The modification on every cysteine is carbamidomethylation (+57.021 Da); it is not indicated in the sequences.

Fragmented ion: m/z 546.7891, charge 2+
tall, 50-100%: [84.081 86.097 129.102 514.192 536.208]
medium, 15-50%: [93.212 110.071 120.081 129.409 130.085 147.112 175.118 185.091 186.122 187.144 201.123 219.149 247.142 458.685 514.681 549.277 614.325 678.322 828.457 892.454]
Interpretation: VTTLENM[Oxidation]IR
Posterior probability: 99%
Alternative assignments: none
Modified residues: oxidation on M7; Chemical formula: C45H81N13O16S; Calculated monoisotopic mass: 1091.5645 Da; Bond coverage: 4 of 8; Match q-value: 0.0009; Species: Bacillus atrophaeus; Precursor neutral mass: 1091.564 Da; Stretches of unproven order: V1-T2, T3-L4, N6-I8
Peak annotations: 86.097 Imm-L/I | 175.118 y1 | 678.322 y5 | 828.457 y7-CH4SO | 614.325 y5-CH4SO | 549.277 y4 | 892.454 y7 | 201.123 b2

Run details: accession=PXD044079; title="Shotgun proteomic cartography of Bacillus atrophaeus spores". Source species: Bacillus atrophaeus ATCC 9372. Sample conditions: strain: ATCC 9372; material: spores; extract: SDS-PAGE single band, trypsin digest. Protein digestion was performed with trypsin. Acquired on Q Exactive HF.